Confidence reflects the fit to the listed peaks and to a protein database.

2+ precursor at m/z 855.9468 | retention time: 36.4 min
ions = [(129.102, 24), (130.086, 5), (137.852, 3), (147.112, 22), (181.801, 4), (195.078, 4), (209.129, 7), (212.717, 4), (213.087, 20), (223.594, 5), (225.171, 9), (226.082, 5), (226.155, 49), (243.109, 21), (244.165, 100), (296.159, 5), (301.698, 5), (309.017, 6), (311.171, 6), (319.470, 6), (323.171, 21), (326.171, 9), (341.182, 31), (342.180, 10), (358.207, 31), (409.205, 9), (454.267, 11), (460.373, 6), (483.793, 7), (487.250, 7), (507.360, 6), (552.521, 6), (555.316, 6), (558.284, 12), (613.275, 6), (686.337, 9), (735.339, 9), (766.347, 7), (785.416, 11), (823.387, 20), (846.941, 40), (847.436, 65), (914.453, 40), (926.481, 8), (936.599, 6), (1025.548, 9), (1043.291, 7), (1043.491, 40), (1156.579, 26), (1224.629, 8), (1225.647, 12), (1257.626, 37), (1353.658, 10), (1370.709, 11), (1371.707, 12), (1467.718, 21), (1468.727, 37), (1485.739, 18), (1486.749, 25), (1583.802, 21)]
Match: KPDLTLEEVQAENPK
Estimated probability: 95%
Runners-up: none found
Modified residues: none
Formula: C74H123N19O27
Error: -2.6 ppm
Share of listed intensity explained: 78%
Bond coverage: 13 of 14
From protein: Beta-1,4-galactosyltransferase 4 (B4GALT4, O60513)
Position in protein: 93-107
Assignments: 244.165 is y2; 847.436 is precursor-NH3 2+; 226.155 is b2; 1043.491 is y9; 846.941 is precursor-H2O 2+; 914.453 is y8; 1257.626 is y11; 1468.727 is y13-NH3; 358.207 is y3; 341.182 is b3; 1156.579 is y10; 1486.749 is y13 isotope; 129.102 is y1-H2O; 147.112 is y1; 323.171 is b3-H2O; 1467.718 is b13; 213.087 is PD internal; 1485.739 is y13; 558.284 is y5; 1371.707 is y12 isotope; 1370.709 is y12; 454.267 is b4; 785.416 is y7; 686.337 is y6; 1025.548 is b9; 326.171 is PDL internal; 926.481 is b8; 1224.629 is b11; 487.250 is y4; 209.129 is b2-NH3; 555.316 is b5; 130.086 is y1-NH3

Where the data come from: The sample originates from Homo sapiens. Precursor fragmentation: HCD.